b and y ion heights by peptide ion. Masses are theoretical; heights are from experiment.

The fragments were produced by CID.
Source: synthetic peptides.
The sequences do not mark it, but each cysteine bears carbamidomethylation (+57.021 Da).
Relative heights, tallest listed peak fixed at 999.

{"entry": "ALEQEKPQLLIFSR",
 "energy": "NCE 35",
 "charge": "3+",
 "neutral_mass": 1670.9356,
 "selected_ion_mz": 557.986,
 "peaks": [[175.119, 4, "y1+"], [185.128, 109, "b2+"], [205.113, 1, "y3++"], [261.655, 15, "y4++"], [262.151, 35, "y2+"], [314.171, 59, "b3+"], [318.197, 32, "y5++"], [350.187, 1, "b6++"], [374.739, 13, "y6++"], [409.219, 251, "y3+"], [442.230, 48, "b4+"], [462.743, 19, "b8++"], [487.295, 85, "y8++"], [519.285, 79, "b9++"], [522.303, 332, "y4+"], [551.343, 145, "y9++"], [571.272, 91, "b5+"], [575.827, 93, "b10++"], [615.864, 231, "y10++"], [632.369, 69, "b11++"], [635.388, 108, "y5+"], [679.893, 473, "y11++"], [699.367, 30, "b6+"], [744.414, 999, "y12++"], [748.472, 39, "y6+"], [749.419, 24, "b13++"], [796.420, 2, "b7+"], [876.530, 2, "y7+"], [924.479, 14, "b8+"], [973.583, 11, "y8+"], [1037.563, 26, "b9+"], [1150.647, 16, "b10+"], [1230.720, 1, "y10+"], [1263.731, 1, "b11+"]]}

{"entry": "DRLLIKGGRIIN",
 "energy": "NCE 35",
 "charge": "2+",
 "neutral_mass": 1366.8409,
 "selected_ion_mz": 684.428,
 "peaks": [[246.145, 10, "y2+"], [272.135, 22, "b2+"], [315.190, 7, "y6++"], [359.229, 13, "y3+"], [370.245, 3, "b6++"], [379.238, 6, "y7++"], [385.219, 11, "b3+"], [427.266, 11, "b8++"], [435.780, 10, "y8++"], [492.322, 8, "y9++"], [498.303, 27, "b4+"], [505.317, 43, "b9++"], [515.330, 14, "y4+"], [548.864, 14, "y10++"], [561.859, 52, "b10++"], [572.352, 14, "y5+"], [611.388, 53, "b5+"], [618.401, 401, "b11++"], [626.914, 999, "y11++"], [629.373, 55, "y6+"], [739.482, 26, "b6+"], [757.468, 47, "y7+"], [796.504, 17, "b7+"], [853.525, 41, "b8+"], [870.552, 36, "y8+"], [983.636, 32, "y9+"], [1009.627, 17, "b9+"], [1096.720, 42, "y10+"], [1122.711, 10, "b10+"], [1235.795, 3, "b11+"], [1252.821, 1, "y11+"]]}

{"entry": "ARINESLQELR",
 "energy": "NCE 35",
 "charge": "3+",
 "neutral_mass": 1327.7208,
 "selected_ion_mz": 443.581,
 "peaks": [[171.118, 6, "b3++"], [175.119, 32, "y1+"], [209.126, 11, "y3++"], [228.140, 28, "b4++"], [228.146, 28, "b2+"], [273.156, 145, "y4++"], [288.203, 100, "y2+"], [292.661, 45, "b5++"], [329.698, 144, "y5++"], [336.177, 198, "b6++"], [341.230, 8, "b3+"], [373.214, 70, "y6++"], [392.719, 380, "b7++"], [417.246, 319, "y3+"], [437.735, 113, "y7++"], [455.272, 20, "b4+"], [456.749, 148, "b8++"], [494.757, 6, "y8++"], [521.270, 148, "b9++"], [545.304, 999, "y4+"], [551.299, 47, "y9++"], [577.812, 33, "b10++"], [584.315, 91, "b5+"], [629.349, 1, "y10++"], [658.388, 157, "y5+"], [671.347, 197, "b6+"], [745.420, 25, "y6+"], [784.431, 98, "b7+"], [912.490, 2, "b8+"], [1041.532, 1, "b9+"]]}

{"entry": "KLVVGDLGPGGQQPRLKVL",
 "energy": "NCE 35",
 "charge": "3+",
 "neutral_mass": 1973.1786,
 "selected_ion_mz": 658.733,
 "peaks": [[231.170, 140, "y2+"], [242.186, 60, "b2+"], [249.176, 4, "b5++"], [341.255, 87, "b3+"], [359.265, 68, "y3+"], [427.285, 21, "y7++"], [440.269, 148, "b9++"], [440.323, 148, "b4+"], [472.349, 17, "y4+"], [491.314, 60, "y8++"], [497.290, 29, "b11++"], [497.345, 29, "b5+"], [548.335, 72, "y10++"], [561.319, 87, "b12++"], [596.862, 181, "y11++"], [612.372, 243, "b6+"], [625.349, 383, "b13++"], [625.372, 383, "y12++"], [628.450, 29, "y5+"], [681.914, 369, "y13++"], [725.456, 357, "b7+"], [725.503, 357, "y6+"], [739.428, 98, "y14++"], [751.926, 51, "b15++"], [767.939, 647, "y15++"], [782.477, 138, "b8+"], [808.468, 177, "b16++"], [817.473, 877, "y16++"], [853.562, 126, "y7+"], [867.007, 960, "y17++"], [872.515, 999, "b17++"], [922.049, 456, "b18++"], [923.549, 469, "y18++"], [936.551, 56, "b10+"], [981.620, 20, "y8+"], [993.573, 28, "b11+"], [1038.642, 47, "y9+"], [1095.663, 16, "y10+"], [1121.631, 5, "b12+"], [1192.716, 44, "y11+"], [1249.690, 62, "b13+"], [1249.738, 62, "y12+"]]}

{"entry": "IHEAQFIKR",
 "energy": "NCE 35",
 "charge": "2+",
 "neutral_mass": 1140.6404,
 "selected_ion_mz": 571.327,
 "peaks": [[175.119, 45, "y1+"], [226.119, 1, "b4++"], [251.150, 425, "b2+"], [290.148, 1, "b5++"], [303.214, 45, "y2+"], [346.216, 1, "y5++"], [380.193, 228, "b3+"], [381.735, 6, "y6++"], [416.298, 37, "y3+"], [420.224, 1, "b7++"], [446.256, 37, "y7++"], [451.230, 45, "b4+"], [484.272, 8, "b8++"], [514.785, 985, "y8++"], [563.366, 287, "y4+"], [579.289, 25, "b5+"], [691.425, 122, "y5+"], [726.357, 46, "b6+"], [762.462, 394, "y6+"], [839.441, 91, "b7+"], [891.505, 999, "y7+"], [967.536, 67, "b8+"], [1028.564, 8, "y8+"]]}

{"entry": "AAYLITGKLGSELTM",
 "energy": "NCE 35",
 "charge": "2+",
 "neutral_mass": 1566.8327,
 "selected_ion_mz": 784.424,
 "peaks": [[251.106, 76, "y2+"], [306.145, 53, "b3+"], [364.190, 58, "y3+"], [419.229, 165, "b4+"], [439.736, 1, "y8++"], [466.284, 1, "b9++"], [468.247, 2, "y9++"], [493.233, 27, "y4+"], [532.313, 247, "b5+"], [538.311, 19, "b11++"], [575.313, 6, "y11++"], [580.265, 126, "y5+"], [602.832, 130, "b12++"], [631.855, 10, "y12++"], [633.361, 207, "b6+"], [637.286, 94, "y6+"], [659.374, 200, "b13++"], [690.382, 70, "b7+"], [709.898, 999, "b14++"], [713.387, 42, "y13++"], [750.370, 170, "y7+"], [818.477, 120, "b8+"], [878.465, 86, "y8+"], [931.561, 223, "b9+"], [935.487, 407, "y9+"], [988.583, 294, "b10+"], [1036.534, 436, "y10+"], [1075.615, 106, "b11+"], [1149.618, 123, "y11+"], [1204.657, 281, "b12+"], [1262.702, 18, "y12+"], [1317.741, 304, "b13+"], [1418.789, 11, "b14+"]]}